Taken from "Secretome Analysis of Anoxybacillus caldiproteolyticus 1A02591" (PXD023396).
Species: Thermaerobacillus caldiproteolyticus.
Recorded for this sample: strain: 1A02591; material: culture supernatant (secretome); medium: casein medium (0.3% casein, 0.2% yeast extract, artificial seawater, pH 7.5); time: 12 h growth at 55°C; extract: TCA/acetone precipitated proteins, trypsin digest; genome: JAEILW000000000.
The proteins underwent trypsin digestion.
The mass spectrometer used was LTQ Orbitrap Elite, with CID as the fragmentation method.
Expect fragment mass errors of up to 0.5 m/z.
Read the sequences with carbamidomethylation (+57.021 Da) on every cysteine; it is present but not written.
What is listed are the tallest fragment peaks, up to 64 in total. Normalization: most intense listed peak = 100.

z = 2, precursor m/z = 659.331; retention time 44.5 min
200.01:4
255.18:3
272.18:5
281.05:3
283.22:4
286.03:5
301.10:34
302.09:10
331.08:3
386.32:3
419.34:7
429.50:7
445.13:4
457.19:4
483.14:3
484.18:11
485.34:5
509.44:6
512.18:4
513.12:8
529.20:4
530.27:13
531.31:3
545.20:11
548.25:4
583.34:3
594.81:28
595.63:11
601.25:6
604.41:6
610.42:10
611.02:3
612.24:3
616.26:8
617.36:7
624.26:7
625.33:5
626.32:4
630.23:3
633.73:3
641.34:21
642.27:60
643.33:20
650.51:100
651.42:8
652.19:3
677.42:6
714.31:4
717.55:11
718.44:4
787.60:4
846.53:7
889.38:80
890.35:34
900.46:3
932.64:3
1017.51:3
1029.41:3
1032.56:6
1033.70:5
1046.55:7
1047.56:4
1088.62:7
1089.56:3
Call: ERGEELFANPR
Match confidence: very strong
Calculated monoisotopic mass: 1316.6473 Da; Matched intensity: 36%; Bond coverage: 8 of 10; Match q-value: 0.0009; Protein's organism: Thermaerobacillus caldiproteolyticus; Neutral mass: 1316.647 Da; Order not shown by the fragments: G3-E4, P10-R11
Identified fragments:
255.18 → y2-NH3
272.18 → y2
301.10 → b5²⁺
386.32 → y3
457.19 → y4
583.34 → b5-H2O
594.81 → y10²⁺
601.25 → b5
604.41 → y5
650.51 → p-H2O²⁺
714.31 → b6
717.55 → y6
718.44 → y6 iso1
846.53 → y7
932.64 → b8
1032.56 → y9
1033.70 → y9 iso1
1046.55 → b9
1047.56 → b9 iso1